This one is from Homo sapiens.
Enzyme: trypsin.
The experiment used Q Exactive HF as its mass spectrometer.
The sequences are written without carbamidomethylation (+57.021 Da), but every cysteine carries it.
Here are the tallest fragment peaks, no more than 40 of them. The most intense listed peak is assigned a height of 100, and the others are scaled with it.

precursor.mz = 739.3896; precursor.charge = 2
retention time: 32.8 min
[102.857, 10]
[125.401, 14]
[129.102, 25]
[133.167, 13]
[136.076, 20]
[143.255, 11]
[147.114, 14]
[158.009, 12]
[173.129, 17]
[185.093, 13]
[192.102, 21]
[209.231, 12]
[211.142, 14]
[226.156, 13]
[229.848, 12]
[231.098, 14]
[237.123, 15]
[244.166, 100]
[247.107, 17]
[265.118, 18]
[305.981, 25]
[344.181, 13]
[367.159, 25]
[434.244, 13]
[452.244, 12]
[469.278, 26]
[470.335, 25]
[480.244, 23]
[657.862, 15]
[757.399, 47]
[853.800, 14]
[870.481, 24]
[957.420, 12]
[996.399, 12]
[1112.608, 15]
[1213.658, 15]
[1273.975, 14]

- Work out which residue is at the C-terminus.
  Lysine, written K.

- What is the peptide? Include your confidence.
  YTTEIIKCPQPK (99%)

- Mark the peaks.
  {"147.114": "y1 +K", "244.166": "y2 +P", "469.278": "y4 +PQ", "757.399": "y6 +KC", "870.481": "y7 +I", "1112.608": "y9 +EI", "1213.658": "y10 +T", "657.862": "y11²⁺ +T", "265.118": "b2 +YT", "129.102": "y1-H2O", "226.156": "y2-H2O", "452.244": "y4-NH3", "247.107": "b2-H2O", "237.123": "a2", "231.098": "int TE", "344.181": "int TEI", "136.076": "Y immonium"}

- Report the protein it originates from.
  Complement C1r subcomponent (C1R, P00736), residues 302 to 313.

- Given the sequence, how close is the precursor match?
  Error in ppm: 0.0 (calculated m/z 739.3896).

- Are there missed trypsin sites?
  1 in total, after K7.

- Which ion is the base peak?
  The signal at m/z 244.166 corresponds to y2, namely the last 2 residues (PK), charge 1+.